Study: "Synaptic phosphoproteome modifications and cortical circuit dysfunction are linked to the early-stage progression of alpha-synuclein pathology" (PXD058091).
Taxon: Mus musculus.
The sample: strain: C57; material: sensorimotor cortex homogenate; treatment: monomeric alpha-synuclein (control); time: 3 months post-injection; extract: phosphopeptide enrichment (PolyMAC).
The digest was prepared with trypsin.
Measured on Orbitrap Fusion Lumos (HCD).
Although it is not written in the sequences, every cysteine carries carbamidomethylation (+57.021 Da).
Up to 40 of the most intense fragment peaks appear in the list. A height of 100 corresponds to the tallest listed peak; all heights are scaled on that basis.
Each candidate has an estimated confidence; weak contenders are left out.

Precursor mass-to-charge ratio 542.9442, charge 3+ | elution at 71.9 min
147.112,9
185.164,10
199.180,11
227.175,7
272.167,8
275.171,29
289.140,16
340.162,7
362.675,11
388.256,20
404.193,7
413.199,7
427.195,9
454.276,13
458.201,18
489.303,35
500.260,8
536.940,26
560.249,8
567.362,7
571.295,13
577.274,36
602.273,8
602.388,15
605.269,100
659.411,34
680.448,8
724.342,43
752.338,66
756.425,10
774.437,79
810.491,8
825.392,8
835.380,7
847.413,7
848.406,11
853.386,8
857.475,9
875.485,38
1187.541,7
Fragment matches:
y1 +K: 147.112
y2 +Q: 275.171
y6: 774.437
y7 +T: 875.485
b6: 752.338
b7 +T: 853.386
y6-18: 756.425
y7-18: 857.475
b7-18: 835.380
a6: 724.342
a7: 825.392
precursor-18^3+: 536.940
Candidate peptides: {"AY(+79.97)PLNLTLKEEQK": "90%"}
Modified residues: phosphorylation on Y2
Calculated mass: 1625.8066 Da
Bond coverage: 4 of 12
Taxon: Mus musculus
Residues whose order the peaks leave open: A1-L6, L8-E11